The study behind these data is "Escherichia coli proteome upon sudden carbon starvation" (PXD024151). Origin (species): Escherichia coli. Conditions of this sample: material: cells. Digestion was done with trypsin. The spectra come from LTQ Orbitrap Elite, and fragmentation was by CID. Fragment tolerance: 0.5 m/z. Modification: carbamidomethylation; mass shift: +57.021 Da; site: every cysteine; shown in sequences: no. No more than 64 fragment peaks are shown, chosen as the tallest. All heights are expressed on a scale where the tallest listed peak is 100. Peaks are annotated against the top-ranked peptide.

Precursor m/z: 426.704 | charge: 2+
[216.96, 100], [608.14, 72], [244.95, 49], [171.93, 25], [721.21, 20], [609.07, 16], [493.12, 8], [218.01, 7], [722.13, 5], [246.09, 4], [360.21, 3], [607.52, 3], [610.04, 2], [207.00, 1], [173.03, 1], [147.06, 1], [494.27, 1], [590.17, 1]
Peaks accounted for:
y_1 +K: 147.06
y_4 +TNM: 493.12
y_5 +D: 608.14
y_6 +L: 721.21
b_2 +ML: 244.95
b_3 +D: 360.21
y_5-H2O: 590.17
a_2: 216.96
y_4 iso1: 494.27
y_5 iso1: 609.07
y_6 iso1: 722.13
Possible sequences: {"MLDTNMK": "99%"}
Chemical formula: C34H61N9O12S2 | Share of listed intensity explained: 86% | Bonds covered: 4 of 6 | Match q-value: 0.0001 | Protein: Alkyl hydroperoxide reductase subunit F (ahpF, P35340) | Taxon: Escherichia coli | Order not fixed by the main ion series: T4-M6